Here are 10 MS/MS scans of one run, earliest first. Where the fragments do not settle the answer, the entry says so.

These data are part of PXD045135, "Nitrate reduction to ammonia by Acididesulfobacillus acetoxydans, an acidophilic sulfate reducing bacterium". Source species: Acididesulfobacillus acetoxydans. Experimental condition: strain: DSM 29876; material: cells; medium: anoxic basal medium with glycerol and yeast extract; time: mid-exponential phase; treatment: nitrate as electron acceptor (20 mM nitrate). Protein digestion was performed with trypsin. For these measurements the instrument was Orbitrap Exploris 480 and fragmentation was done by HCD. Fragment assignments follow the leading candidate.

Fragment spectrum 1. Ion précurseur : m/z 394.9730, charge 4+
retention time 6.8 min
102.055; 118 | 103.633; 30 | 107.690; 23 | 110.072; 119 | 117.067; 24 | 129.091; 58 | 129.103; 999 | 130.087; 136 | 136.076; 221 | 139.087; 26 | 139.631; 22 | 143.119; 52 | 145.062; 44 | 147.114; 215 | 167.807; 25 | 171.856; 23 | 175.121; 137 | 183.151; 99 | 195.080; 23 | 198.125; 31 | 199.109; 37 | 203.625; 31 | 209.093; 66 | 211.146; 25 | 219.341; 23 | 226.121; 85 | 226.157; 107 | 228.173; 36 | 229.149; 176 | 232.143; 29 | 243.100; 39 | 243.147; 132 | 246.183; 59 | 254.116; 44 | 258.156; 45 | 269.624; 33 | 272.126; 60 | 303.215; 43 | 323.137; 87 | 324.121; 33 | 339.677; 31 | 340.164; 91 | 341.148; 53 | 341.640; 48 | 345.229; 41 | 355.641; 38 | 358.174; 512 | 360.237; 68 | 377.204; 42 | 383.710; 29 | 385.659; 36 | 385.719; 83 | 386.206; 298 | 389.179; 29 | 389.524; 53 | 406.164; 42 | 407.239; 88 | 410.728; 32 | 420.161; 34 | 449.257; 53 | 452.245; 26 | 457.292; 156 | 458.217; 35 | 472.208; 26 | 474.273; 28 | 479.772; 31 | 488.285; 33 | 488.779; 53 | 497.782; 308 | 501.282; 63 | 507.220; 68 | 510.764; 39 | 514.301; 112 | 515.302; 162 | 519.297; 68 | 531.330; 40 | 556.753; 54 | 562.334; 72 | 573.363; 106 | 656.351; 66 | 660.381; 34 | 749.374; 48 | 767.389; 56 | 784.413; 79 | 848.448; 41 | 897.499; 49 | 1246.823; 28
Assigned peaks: {"Imm-H": 110.072, "y1-H2O": 129.103, "y1-NH3": 130.087, "y1": 147.114, "b2-NH3": 226.121, "y2-H2O": 228.173, "b2": 243.147, "y2": 246.183, "b3-H2O": 340.164, "b3-NH3": 341.148, "b3": 358.174, "y10+++": 407.239, "y7++": 449.257, "y12+++": 488.285, "y8++": 497.782, "y4-H2O": 501.282, "y4": 519.297, "y5": 656.351, "PLQHW[+15.9949]A internal": 749.374, "y6-NH3": 767.389, "y6": 784.413, "y7": 897.499}
Rank 1: NKDPKPLQHW[+15.9949]AVK
Match probability: 75%
Also possible: n/a
Neutral mass: 1575.863 Da

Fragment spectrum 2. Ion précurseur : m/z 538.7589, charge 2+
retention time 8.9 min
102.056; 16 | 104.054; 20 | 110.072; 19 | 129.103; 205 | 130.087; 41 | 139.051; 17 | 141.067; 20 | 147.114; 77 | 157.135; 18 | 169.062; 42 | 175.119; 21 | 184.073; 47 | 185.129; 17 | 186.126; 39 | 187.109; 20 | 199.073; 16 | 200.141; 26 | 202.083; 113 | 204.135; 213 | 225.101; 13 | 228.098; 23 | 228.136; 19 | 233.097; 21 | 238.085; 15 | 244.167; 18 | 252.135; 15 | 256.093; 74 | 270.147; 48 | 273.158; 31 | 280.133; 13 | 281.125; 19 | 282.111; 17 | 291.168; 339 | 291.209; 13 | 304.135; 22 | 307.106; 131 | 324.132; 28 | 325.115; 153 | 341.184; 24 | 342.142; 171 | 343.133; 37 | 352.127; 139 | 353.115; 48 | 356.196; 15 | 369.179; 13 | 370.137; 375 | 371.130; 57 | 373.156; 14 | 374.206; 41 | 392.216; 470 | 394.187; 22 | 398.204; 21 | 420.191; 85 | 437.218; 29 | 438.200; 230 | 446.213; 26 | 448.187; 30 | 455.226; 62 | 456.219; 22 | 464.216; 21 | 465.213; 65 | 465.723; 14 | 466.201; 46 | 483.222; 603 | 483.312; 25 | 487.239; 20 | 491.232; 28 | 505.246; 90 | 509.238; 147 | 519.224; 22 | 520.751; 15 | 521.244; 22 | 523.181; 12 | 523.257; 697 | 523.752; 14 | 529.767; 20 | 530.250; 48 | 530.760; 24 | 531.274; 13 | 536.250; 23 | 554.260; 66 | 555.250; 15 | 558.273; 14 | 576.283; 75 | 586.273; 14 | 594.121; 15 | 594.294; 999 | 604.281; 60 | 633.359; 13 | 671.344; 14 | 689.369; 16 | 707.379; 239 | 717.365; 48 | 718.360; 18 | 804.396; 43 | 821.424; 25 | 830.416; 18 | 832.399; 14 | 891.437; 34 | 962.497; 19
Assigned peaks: {"Imm-E": 102.056, "Imm-M": 104.054, "y1-H2O": 129.103, "y1-NH3": 130.087, "a2": 141.067, "y1": 147.114, "LA-CO internal": 157.135, "b2": 169.062, "SN-H2O internal": 184.073, "LA internal": 185.129, "y2-H2O": 186.126, "y2-NH3": 187.109, "NL-CO internal": 200.141, "SN internal": 202.083, "y2": 204.135, "a3": 228.098, "NL internal": 228.136, "MT internal": 233.097, "b3-H2O": 238.085, "b3": 256.093, "y3-H2O": 273.158, "y3": 291.168, "AMT internal": 304.135, "a4": 342.142, "b4-H2O": 352.127, "b4-NH3": 353.115, "b4": 370.137, "y4-H2O": 374.206, "y4": 392.216, "y9-NH3++": 446.213, "a5": 455.226, "b5-H2O": 465.213, "b5-NH3": 466.201, "b5": 483.222, "y5-H2O": 505.246, "y5": 523.257, "p-NH3++": 530.250, "b6-H2O": 536.250, "b6": 554.260, "y6-H2O": 576.283, "y6": 594.294, "y7-H2O": 689.369, "y7": 707.379, "y8-NH3": 804.396, "y8": 821.424}
Rank 1: [-18.0106]-EGSNLAMTSGK
Match probability: 75%
Also possible: n/a
Neutral mass: 1075.503 Da

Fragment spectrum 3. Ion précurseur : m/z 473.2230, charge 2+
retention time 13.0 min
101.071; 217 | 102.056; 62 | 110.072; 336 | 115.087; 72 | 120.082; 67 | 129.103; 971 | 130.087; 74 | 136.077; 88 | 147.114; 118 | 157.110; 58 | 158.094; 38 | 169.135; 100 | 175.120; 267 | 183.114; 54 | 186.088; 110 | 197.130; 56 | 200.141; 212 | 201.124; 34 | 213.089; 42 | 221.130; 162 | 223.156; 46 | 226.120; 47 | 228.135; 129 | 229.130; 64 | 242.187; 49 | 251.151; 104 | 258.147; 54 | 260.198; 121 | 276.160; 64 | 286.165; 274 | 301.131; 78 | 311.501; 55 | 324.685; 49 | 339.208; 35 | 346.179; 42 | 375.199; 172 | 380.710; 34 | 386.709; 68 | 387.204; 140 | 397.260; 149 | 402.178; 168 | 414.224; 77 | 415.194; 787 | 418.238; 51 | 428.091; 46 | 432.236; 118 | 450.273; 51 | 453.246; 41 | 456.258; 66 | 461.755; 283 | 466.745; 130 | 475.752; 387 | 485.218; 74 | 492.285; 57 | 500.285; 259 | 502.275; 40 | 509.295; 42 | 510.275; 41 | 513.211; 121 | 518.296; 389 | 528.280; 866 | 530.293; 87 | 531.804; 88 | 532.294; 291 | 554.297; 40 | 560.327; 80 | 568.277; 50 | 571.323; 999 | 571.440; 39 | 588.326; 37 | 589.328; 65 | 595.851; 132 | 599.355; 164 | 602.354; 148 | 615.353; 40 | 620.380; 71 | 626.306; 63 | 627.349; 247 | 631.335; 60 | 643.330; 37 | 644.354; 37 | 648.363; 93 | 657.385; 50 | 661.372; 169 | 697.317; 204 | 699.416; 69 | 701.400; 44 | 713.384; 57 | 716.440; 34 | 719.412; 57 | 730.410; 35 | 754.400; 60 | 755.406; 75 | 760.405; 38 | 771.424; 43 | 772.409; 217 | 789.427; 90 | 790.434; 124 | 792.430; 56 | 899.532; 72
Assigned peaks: {"Imm-E": 102.056, "Imm-F": 120.082, "Imm-Y": 136.077, "y1-H2O": 157.110, "y1-NH3": 158.094, "y1": 175.120, "a2": 221.130, "y4": 568.277, "y5": 697.317}
Rank 1: TFEEYTR
Match probability: 40%
Also possible: n/a
Neutral mass: 944.431 Da

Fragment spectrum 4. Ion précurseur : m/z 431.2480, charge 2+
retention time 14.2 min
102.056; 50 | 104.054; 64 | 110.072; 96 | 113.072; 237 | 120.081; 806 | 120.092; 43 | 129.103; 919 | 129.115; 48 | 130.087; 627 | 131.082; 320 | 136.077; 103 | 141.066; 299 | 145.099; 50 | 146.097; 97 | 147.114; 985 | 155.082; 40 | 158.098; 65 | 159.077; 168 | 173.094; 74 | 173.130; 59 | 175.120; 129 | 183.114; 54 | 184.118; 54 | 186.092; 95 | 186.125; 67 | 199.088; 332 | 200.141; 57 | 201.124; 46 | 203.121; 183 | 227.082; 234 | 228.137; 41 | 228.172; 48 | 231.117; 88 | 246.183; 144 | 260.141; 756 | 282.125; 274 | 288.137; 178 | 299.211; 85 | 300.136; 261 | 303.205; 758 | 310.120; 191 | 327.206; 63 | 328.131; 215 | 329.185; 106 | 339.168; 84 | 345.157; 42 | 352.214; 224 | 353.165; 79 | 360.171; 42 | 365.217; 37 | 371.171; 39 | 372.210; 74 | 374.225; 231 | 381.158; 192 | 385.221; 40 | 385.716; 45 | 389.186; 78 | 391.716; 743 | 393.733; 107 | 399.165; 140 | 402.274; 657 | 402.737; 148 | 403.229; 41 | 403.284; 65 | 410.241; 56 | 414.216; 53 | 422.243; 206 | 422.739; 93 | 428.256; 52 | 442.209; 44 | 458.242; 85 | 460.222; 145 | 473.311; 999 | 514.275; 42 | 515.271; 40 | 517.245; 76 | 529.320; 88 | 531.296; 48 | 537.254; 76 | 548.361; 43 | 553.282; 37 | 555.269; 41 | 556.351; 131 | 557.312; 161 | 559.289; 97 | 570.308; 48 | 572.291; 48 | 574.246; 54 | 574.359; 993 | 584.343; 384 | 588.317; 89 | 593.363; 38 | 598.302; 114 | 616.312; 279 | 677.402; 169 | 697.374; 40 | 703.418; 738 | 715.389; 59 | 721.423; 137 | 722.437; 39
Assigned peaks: {"Imm-F": 120.081, "y1-H2O": 129.103, "y1-NH3": 130.087, "a2": 131.082, "b2-H2O": 141.066, "y1": 147.114, "T[-18.0106]A internal": 155.082, "b2": 159.077, "AVG internal": 228.137, "y2-H2O": 228.172, "y2": 246.183, "b3-H2O": 288.137, "y3": 303.205, "AVGV internal": 327.206, "y7++": 352.214, "b4-H2O": 371.171, "b4": 389.186, "y8-H2O++": 393.733, "y4": 402.274, "y8++": 402.737, "p-H2O++": 422.243, "b5-H2O": 442.209, "b5": 460.222, "y5": 473.311, "a6": 531.296, "y6": 556.351, "b6": 559.289, "a7": 588.317, "b7-H2O": 598.302, "b7": 616.312, "b8-H2O": 697.374, "y7": 703.418, "b8": 715.389}
Rank 1: GTFT[-18.0106]AVGVK
Match probability: 80%
Also possible: GT[-18.0106]FTAVGVK (prob. 5%)
Same sequence; the site is what is uncertain.
Taxon: Acididesulfobacillus acetoxydans
Neutral mass: 860.481 Da

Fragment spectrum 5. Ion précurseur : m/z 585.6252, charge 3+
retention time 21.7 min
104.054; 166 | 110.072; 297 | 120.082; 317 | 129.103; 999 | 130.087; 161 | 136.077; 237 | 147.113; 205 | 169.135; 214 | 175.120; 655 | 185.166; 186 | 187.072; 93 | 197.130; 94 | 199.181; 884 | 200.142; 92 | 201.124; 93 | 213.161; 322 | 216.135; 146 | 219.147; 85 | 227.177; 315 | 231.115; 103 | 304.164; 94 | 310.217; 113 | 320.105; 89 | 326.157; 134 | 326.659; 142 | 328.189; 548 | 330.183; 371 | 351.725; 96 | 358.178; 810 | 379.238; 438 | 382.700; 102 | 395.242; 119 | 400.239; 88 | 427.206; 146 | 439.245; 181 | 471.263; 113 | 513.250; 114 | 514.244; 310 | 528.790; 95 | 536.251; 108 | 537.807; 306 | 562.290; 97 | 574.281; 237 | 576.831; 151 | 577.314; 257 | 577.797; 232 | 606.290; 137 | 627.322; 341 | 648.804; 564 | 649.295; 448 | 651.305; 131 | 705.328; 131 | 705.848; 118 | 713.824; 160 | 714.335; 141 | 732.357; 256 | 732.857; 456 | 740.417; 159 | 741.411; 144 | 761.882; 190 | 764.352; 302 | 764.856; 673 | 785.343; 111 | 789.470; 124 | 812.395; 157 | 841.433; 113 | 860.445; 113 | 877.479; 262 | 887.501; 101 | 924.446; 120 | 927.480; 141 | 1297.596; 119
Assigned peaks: {"Imm-M": 104.054, "Imm-H": 110.072, "y1": 175.120, "a2": 199.181, "b2": 227.177, "b3-H2O": 310.217, "y3": 427.206, "y7++": 439.245, "y4": 514.244, "y5": 627.322, "y12++": 713.824, "b13++": 732.857, "y6": 740.417, "y13++": 764.352, "y13++ isotope": 764.856, "y14-NH3++": 812.395, "y7-NH3": 860.445, "y7": 877.479}
Rank 1: LLTSEDAM[+15.9949]HLLSHDR at M+1
Match probability: 98%
Also possible: n/a
Explained intensity: 34%
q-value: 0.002
Taxon: Acididesulfobacillus acetoxydans
Neutral mass: 1753.854 Da (M+1 peak)

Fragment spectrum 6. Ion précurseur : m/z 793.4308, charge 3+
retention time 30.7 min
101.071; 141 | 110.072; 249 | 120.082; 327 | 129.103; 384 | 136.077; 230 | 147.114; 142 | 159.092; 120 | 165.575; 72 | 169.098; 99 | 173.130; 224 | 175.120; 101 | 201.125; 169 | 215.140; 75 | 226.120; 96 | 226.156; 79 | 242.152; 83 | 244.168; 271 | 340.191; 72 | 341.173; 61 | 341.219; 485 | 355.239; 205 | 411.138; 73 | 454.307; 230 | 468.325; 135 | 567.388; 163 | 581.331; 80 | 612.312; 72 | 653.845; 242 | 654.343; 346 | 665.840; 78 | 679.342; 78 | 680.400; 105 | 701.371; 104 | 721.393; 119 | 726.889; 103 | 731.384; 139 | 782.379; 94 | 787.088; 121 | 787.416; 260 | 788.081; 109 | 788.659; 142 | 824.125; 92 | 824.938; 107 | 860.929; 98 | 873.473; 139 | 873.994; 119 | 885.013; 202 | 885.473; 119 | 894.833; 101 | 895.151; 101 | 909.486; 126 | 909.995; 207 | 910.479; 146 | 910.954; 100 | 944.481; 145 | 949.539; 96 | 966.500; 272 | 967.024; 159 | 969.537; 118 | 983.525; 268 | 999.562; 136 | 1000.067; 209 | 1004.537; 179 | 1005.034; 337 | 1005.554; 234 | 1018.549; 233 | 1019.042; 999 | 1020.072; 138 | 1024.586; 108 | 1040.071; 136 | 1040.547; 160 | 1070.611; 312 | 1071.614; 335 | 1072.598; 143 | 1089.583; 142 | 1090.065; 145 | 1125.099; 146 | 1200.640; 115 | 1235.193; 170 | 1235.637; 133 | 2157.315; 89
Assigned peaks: {"Imm-F": 120.082, "y1-H2O": 129.103, "Imm-Y": 136.077, "y1": 147.114, "y2-H2O": 226.156, "b3": 242.152, "y2": 244.168, "y3": 341.219, "b4": 355.239, "b5": 468.325, "y11++": 653.845, "y11++ isotope": 654.343, "p-NH3+++": 787.088, "p-NH3+++ isotope": 787.416, "b16++": 909.486, "b16++ isotope": 909.995, "b18++": 1018.549, "b18++ isotope": 1019.042, "b10": 1070.611, "b10 isotope": 1071.614}
Rank 1: GLALLRYPADYREEIGFAPPK at M+2
Match probability: 90%
Also possible: n/a
Explained intensity: 40%
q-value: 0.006
Taxon: Acididesulfobacillus acetoxydans
Neutral mass: 2377.271 Da (M+2 peak)

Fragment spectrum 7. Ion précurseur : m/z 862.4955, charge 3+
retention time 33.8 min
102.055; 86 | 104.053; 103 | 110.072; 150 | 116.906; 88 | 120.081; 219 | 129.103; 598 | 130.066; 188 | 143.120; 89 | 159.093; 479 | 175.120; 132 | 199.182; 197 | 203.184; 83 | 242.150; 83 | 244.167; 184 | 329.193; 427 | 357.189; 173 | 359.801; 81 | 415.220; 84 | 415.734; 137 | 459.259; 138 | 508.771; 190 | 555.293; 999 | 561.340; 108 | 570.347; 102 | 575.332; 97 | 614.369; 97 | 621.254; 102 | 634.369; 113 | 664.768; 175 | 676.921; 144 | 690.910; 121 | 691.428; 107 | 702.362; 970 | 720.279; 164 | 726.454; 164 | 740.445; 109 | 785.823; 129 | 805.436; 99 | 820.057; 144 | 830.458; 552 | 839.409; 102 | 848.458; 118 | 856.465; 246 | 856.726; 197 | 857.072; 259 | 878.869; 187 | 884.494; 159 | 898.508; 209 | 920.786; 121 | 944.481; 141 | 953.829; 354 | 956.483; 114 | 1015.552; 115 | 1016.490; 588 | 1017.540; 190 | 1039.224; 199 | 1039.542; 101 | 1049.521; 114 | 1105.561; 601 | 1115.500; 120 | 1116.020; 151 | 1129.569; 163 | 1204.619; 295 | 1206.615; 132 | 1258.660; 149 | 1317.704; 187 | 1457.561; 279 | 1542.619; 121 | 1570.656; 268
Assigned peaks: {"Imm-E": 102.055, "Imm-F": 120.081, "y1-H2O": 129.103, "a2": 199.182, "y2": 244.167, "y4": 459.259, "b10-H2O++": 561.340, "b10++": 570.347, "b11++": 634.369, "b12++": 690.910, "b6": 726.454, "b13++": 740.445, "p-NH3+++": 856.465, "b8": 898.508, "y10": 1105.561, "y11": 1204.619, "y12": 1317.704}
Rank 1: LLTERLGDKIQLVGDDLFVTNPK at M+1
Match probability: 90%
Also possible: n/a
Explained intensity: 26%
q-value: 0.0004
Taxon: Acididesulfobacillus acetoxydans
Neutral mass: 2584.465 Da (M+1 peak)

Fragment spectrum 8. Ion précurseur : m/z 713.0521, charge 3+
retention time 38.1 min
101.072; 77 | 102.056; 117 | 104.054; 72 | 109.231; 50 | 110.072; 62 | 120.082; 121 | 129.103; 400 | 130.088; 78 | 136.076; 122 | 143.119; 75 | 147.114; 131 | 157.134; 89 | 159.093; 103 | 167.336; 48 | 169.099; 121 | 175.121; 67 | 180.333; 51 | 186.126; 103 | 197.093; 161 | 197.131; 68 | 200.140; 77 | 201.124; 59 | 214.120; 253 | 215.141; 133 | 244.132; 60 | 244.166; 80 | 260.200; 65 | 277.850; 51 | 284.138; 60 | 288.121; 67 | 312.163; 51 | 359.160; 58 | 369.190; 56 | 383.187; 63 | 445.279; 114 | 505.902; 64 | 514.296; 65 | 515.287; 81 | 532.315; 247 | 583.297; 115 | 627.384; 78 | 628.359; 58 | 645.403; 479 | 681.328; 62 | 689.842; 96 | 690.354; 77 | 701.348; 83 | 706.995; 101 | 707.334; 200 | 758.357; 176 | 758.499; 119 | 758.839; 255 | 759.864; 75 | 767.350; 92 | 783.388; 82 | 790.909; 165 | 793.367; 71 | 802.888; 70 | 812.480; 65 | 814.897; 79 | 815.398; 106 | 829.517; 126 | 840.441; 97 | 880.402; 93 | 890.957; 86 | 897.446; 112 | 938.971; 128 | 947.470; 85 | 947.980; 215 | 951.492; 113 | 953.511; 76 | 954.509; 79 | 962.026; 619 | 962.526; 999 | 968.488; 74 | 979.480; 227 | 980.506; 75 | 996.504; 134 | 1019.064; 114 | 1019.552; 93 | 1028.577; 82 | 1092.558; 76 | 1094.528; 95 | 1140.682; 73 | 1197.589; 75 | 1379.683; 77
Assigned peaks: nothing assigned
Rank 1: none found
Neutral mass: 2136.134 Da

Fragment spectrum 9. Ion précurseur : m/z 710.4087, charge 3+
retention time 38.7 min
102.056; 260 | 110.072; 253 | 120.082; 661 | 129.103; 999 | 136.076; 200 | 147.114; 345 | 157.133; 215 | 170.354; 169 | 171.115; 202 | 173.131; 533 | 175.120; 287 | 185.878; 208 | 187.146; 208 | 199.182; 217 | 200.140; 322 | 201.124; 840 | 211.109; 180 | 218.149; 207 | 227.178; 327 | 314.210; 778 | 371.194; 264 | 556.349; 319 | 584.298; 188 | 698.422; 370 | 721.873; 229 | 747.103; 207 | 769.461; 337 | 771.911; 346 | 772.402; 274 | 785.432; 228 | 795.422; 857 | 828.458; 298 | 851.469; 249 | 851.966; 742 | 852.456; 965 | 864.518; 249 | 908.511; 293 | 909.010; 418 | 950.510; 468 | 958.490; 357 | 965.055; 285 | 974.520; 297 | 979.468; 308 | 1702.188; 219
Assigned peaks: {"y1-H2O": 129.103, "y1": 147.114, "a2": 173.131, "y2-H2O": 200.140, "b2": 201.124, "y2": 218.149, "b3": 314.210, "y6": 556.349, "y8": 698.422, "y9": 769.461, "y17++": 795.422, "y18++": 851.966, "y19++": 908.511, "y19++ isotope": 909.010, "y20++": 965.055}
Rank 1: SLLLLSDNVAALQAAAPAVAAK with a sodium ion in place of a proton (+21.982 Da) (unlocalised)
Match probability: 40%
Also possible: n/a
Neutral mass: 2128.204 Da

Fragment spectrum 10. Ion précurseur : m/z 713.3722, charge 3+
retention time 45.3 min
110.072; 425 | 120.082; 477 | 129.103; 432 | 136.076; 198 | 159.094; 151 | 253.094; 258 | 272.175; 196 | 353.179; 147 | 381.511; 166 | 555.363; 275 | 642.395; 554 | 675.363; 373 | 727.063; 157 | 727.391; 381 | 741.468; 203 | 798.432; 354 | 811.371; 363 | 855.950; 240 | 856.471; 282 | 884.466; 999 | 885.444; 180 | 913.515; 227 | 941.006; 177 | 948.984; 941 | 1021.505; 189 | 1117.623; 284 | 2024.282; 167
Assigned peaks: {"Imm-F": 120.082, "y2": 272.175, "b4-H2O": 353.179, "y5": 555.363, "y6": 642.395, "y7": 741.468, "b8": 811.371, "y16++": 855.950, "y17++": 884.466, "y9": 913.515, "y18++": 948.984, "b10": 1021.505, "y11": 1117.623}
Rank 1: GAIEGDFVPLGFGDVSGILPR plus a sodium ion in place of a proton (+21.982 Da), site not determined
Match probability: 90%
Also possible: n/a
Taxon: Acididesulfobacillus acetoxydans
Neutral mass: 2137.095 Da